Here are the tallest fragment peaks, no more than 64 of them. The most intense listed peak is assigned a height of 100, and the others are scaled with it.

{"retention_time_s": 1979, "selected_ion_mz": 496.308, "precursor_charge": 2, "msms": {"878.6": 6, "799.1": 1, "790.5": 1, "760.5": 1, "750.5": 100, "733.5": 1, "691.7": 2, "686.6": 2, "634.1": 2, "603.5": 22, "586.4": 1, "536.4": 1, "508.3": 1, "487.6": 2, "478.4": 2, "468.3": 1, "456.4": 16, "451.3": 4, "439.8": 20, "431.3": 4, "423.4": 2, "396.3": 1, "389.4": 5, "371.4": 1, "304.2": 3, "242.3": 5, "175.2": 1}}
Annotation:
175.2 → y1+ +R
456.4 → y4+ +PAL
603.5 → y5+ +F
750.5 → y6+ +F
878.6 → y7+ +K
439.8 → y7++
242.3 → b2+ +IK
389.4 → b3+ +F
536.4 → b4+ +F
Top hit: IKFFPALR, probability 99%
Mods: none; Calculated monoisotopic mass: 990.6015 Da; Intensity explained: 84%; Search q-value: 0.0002; Neutral mass: 990.601 Da

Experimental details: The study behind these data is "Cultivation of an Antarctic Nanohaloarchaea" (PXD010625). Experimental condition: run type: fraction series; organism: Candidatus Nanohaloarchaeum antarcticus with Halorubrum lacusprofundi (enrichment co-culture); material: cells (whole cell protein extract); extract: SDS-PAGE gel slice, in-gel trypsin digest; fraction: gel slice 52-95 kDa. The protease used was trypsin. Instrument used: Orbitrap Fusion Lumos. Expect fragment mass errors of up to 0.5 m/z.